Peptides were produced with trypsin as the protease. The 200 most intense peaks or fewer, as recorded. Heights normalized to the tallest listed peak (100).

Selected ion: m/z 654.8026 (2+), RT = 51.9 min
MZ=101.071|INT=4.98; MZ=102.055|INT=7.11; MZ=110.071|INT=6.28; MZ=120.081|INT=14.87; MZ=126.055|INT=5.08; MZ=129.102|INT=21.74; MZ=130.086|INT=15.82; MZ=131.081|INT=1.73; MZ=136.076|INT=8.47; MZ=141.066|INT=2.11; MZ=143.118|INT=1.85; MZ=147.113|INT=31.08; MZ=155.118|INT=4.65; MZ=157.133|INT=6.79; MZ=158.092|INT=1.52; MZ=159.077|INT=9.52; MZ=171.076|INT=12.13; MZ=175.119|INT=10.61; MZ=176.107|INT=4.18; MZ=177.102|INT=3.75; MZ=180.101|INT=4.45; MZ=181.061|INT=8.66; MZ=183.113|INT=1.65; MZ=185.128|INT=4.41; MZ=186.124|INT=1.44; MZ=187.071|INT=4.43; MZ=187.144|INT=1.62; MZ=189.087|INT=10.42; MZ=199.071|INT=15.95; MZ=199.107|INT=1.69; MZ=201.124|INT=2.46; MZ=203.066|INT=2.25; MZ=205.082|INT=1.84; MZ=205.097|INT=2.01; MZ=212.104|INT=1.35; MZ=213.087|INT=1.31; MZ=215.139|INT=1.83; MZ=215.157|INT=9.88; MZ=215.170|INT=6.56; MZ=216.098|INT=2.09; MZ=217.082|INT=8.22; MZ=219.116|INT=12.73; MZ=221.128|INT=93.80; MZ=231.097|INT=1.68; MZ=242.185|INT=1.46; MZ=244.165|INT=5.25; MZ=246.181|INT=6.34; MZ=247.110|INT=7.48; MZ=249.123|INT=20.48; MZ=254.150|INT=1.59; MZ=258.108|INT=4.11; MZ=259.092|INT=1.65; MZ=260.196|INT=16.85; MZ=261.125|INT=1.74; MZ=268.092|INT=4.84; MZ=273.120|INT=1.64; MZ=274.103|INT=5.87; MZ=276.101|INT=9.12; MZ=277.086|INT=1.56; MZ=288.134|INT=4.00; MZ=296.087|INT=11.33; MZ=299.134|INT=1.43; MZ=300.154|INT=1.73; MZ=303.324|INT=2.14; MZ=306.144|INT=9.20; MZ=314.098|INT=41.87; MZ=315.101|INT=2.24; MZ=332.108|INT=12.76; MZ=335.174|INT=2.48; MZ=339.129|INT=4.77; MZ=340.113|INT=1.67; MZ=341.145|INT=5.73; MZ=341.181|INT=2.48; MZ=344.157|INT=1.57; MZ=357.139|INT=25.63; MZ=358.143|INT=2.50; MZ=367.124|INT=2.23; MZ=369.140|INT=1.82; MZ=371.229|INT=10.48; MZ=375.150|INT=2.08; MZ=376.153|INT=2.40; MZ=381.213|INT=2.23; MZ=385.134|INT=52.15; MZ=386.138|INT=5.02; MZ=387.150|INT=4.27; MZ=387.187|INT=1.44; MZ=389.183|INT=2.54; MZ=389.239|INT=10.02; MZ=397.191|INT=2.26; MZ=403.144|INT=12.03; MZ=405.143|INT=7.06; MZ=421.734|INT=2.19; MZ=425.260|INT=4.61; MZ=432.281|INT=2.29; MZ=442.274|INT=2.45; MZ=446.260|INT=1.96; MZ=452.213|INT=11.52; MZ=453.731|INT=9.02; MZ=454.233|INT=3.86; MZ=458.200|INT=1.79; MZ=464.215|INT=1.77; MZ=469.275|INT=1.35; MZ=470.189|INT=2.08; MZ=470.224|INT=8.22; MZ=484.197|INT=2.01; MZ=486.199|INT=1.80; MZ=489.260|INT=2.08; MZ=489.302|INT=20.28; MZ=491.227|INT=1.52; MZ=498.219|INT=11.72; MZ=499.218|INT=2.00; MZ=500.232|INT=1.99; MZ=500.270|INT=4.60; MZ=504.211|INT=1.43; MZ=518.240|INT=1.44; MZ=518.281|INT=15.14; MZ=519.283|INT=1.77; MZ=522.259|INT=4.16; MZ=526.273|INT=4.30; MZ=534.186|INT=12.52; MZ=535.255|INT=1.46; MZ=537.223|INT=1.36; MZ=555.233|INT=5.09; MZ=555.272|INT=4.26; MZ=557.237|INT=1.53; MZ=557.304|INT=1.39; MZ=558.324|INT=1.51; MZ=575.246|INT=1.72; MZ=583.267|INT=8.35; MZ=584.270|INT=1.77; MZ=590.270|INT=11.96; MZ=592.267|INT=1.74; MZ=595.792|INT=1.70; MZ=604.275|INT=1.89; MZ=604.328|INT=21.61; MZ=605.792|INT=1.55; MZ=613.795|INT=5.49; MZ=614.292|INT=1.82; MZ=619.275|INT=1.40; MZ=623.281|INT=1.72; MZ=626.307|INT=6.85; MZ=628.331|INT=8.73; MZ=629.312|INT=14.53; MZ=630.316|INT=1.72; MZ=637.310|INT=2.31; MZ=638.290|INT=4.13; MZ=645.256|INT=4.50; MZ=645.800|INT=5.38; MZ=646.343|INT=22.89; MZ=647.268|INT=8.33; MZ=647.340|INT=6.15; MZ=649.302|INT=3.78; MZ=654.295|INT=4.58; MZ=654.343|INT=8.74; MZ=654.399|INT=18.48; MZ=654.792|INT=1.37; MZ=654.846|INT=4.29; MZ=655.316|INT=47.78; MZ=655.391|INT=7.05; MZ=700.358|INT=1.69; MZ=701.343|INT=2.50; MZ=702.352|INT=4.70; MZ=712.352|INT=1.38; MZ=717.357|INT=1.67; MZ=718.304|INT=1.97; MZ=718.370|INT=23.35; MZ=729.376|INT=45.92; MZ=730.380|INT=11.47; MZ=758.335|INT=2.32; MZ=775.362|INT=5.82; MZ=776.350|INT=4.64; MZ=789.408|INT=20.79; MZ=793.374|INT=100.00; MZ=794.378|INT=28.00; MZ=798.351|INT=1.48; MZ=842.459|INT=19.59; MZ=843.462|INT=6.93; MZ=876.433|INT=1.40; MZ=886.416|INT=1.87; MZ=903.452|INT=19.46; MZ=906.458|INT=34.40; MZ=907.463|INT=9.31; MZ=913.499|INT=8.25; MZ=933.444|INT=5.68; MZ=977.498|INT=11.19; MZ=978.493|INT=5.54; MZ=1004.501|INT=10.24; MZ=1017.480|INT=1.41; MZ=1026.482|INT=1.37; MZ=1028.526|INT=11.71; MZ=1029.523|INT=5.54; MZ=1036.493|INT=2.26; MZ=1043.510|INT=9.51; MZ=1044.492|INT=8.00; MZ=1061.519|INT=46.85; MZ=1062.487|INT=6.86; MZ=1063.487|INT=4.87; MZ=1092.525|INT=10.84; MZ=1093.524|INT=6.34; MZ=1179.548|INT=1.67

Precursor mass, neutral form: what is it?
Multiplying (m/z − 1.00728) by 2 gives a neutral mass of 1307.591 Da.

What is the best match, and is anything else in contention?
- ESDAIM(+15.99)QEELK | very high

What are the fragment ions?
147.113 [y1] | 260.196 [y2] | 389.239 [y3] | 518.281 [y4] | 646.343 [y5] | 793.374 [y6] | 397.191 [y6++] | 906.458 [y7] | 453.731 [y7++] | 977.498 [y8] | 1092.525 [y9] | 1179.548 [y10] | 217.082 [b2] | 332.108 [b3] | 403.144 [b4] | 129.102 [y1-H2O] | 130.086 [y1-NH3] | 242.185 [y2-H2O] | 371.229 [y3-H2O] | 500.270 [y4-H2O] | 628.331 [y5-H2O] | 629.312 [y5-NH3] | 729.376 [y6-CH4SO] | 775.362 [y6-H2O] | 776.350 [y6-NH3] | 842.459 [y7-CH4SO] | 421.734 [y7-CH4SO++] | 913.499 [y8-CH4SO] | 1028.526 [y9-CH4SO] | 199.071 [b2-H2O] | 314.098 [b3-H2O] | 385.134 [b4-H2O] | 498.219 [b5-H2O] | 645.256 [b6-H2O] | 102.055 [a1] | 189.087 [a2] | 375.150 [a4] | 645.800 [precursor-H2O++] | 157.133 [int(AI-CO)] | 159.077 [int(DA-CO)] | 185.128 [int(AI)] | 187.071 [int(DA)] | 203.066 [int(SD)] | 231.097 [int(EE-CO)] | 258.108 [int(QE)] | 259.092 [int(EE)] | 261.125 [int(IM(+15.99))] | 274.103 [int(SDA)] | 276.101 [int(M(+15.99)Q)] | 300.154 [int(DAI)] | 369.140 [int(QEE-H2O)] | 387.150 [int(QEE)] | 387.187 [int(SDAI)] | 389.183 [int(IM(+15.99)Q)] | 405.143 [int(M(+15.99)QE)] | 500.232 [int(QEEL)] | 534.186 [int(M(+15.99)QEE)] | 101.071 [immonium Q] | 315.101 [b3-H2O isotope] | 386.138 [b4-H2O isotope] | 454.233 [y7++ isotope] | 499.218 [b5-H2O isotope] | 519.283 [y4 isotope] | 630.316 [y5-NH3 isotope] | 647.340 [y5 isotope] | 730.380 [y6-CH4SO isotope] | 794.378 [y6 isotope] | 843.462 [y7-CH4SO isotope] | 907.463 [y7 isotope] | 978.493 [y8 isotope] | 1029.523 [y9-CH4SO isotope] | 1093.524 [y9 isotope]

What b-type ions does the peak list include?
b2, b3 and b4.

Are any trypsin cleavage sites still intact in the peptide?
There are none.

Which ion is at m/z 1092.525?
It is y9 at m/z 1092.525: the last 9 residues (DAIMQEELK), charge 1+.